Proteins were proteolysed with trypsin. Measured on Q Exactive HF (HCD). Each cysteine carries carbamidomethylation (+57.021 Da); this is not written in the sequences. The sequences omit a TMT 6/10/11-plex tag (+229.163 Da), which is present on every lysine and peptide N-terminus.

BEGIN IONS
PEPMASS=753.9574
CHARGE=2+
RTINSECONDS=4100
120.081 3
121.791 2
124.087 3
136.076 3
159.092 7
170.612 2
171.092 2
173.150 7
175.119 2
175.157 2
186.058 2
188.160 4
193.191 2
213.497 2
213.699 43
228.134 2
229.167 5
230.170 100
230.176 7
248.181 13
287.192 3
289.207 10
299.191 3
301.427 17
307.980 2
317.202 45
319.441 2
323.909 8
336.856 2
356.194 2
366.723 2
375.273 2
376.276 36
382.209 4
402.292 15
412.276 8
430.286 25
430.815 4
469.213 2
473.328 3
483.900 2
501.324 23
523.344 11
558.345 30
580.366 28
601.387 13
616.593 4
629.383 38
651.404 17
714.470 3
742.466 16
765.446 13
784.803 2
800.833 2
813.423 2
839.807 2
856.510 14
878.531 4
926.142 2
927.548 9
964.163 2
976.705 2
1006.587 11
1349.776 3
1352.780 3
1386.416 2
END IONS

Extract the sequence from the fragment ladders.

With a charge of 2+, the precursor at m/z 753.9574 amounts to 1505.900 Da as a neutral molecule.

Start at 19.018 (water plus a proton) and follow the y series from the C-terminus:
y1 376.276: +357.258 = K(+229.16)
y2 523.344: +147.068 = F
y3 580.366: +57.022 = G
y4 651.404: +71.038 = A
y5 765.446: +114.042 = N
y6 878.531: +113.085 = L/I
y ion 1006.587: +128.056 = perhaps Q, or A + G (order unknown)
Subtract the last y ion from the whole peptide (MH+): 500.32 = a gap, left open

b series, N-terminal residue first, counted from a proton (1.007):
b1 317.202: +316.195 = S with the terminal +229.16
b2 430.286: +113.084 = L/I
b3 501.324: +71.038 = A
b4 558.345: +57.021 = G
b5 629.383: +71.038 = A
b6 742.466: +113.083 = L/I
b7 856.510: +114.044 = N
b8 927.548: +71.038 = A
MH+ - H2O - last b ion: 561.35 = a gap, left open

Assigned peptide SLAGALNAGFK, theoretical mass 1505.897 Da. Telling L from I takes more than these masses.

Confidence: secure, 99%
Peak annotations:
m/z 376.276: y1
m/z 523.344: y2
m/z 580.366: y3
m/z 651.404: y4
m/z 765.446: y5
m/z 878.531: y6
m/z 1006.587: y8
m/z 317.202: b1
m/z 430.286: b2
m/z 501.324: b3
m/z 558.345: b4
m/z 629.383: b5
m/z 742.466: b6
m/z 856.510: b7
m/z 927.548: b8
m/z 412.276: b2-H2O
m/z 289.207: a1
m/z 402.292: a2
m/z 473.328: a3
m/z 601.387: a5
m/z 714.470: a6
m/z 228.134: LN internal
m/z 356.194: GALN internal
m/z 120.081: immonium F
m/z 230.170: cleaved tag